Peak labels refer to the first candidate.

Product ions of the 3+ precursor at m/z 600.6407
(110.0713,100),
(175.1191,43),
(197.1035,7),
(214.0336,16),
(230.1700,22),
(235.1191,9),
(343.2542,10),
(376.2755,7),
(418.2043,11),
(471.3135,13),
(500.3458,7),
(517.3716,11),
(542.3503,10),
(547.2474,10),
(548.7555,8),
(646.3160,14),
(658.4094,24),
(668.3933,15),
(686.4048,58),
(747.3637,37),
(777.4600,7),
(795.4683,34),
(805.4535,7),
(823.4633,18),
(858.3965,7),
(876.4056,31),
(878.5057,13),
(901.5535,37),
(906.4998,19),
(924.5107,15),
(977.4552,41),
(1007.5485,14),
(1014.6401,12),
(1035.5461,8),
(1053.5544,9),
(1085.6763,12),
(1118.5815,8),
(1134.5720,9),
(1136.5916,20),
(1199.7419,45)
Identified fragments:
ion	m/z
y1	175.1191
y3	418.2043
y4	547.2474
y5	646.3160
y6	747.3637
y7	876.4056
y8	977.4552
b1	343.2542
b2	471.3135
b3	542.3503
b5	686.4048
b6	823.4633
b7	924.5107
b8	1053.5544
y7-H2O	858.3965
y9-H2O++	548.7555
b5-H2O	668.3933
b6-H2O	805.4535
b7-H2O	906.4998
b8-H2O	1035.5461
b9-H2O	1136.5916
a5	658.4094
a6	795.4683
imm. H	110.0713
whole tag	230.1700
Candidates: {"[TMT6plex]-IQAGSHTETVEQDR": "99%"}
Modified residues: a TMT 6/10/11-plex tag on the N-terminus | Theoretical neutral mass: 1798.9012 Da | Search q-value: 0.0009 | Measured neutral mass: 1798.900 Da | Specificity: one end was not made by the enzyme | Order taken from the database: G4-S5, Q12-D13

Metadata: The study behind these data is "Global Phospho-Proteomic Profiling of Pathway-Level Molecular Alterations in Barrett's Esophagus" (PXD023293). Species: Homo sapiens. The peptides come from proteins digested with trypsin. The peptides were measured on Q Exactive HF-X. These are deconvoluted peaks, so an ion of higher charge, the precursor included, can appear at its 1+ m/z.